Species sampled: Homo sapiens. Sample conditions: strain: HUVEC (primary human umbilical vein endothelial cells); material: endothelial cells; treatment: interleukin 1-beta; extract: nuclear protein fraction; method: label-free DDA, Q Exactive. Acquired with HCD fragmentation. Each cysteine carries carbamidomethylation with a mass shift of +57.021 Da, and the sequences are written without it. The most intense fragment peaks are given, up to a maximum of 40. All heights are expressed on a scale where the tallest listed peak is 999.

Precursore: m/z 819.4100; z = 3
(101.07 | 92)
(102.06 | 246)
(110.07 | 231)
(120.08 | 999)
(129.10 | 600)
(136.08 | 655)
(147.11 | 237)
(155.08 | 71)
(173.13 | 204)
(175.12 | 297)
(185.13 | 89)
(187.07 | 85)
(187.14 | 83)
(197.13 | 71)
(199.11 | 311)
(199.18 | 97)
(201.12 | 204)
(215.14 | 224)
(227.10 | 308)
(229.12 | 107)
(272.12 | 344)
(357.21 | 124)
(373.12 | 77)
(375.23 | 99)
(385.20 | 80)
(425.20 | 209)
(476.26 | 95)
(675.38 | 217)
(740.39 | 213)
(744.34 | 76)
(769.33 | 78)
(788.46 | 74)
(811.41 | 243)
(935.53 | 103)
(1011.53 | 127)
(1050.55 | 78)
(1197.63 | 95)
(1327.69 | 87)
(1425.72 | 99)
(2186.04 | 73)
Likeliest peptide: PELDGQEYVVEFDFLGKDSIR [90%]
PTMs: none
Elemental formula: C111H166N26O37
Monoisotopic mass: 2455.1907 Da
Precursor error: +7.1 ppm
Explained intensity: 51%
Backbone bonds with an ion: 7 of 20
Neutral mass: 2455.208 Da
Stretches of unproven order: P1-E2, L3-E11, F12-D13, G16-D18, S19-I20
Marked peaks: y1 at 175.12; y3 at 375.23; y6 at 675.38; y7 at 788.46; y8 at 935.53; y10 at 1197.63; b2 at 227.10; a2 at 199.11; int(SI-CO) at 173.13; int(SI) at 201.12; int(LD) at 229.12; Q immonium at 101.07; E immonium at 102.06; F immonium at 120.08; Y immonium at 136.08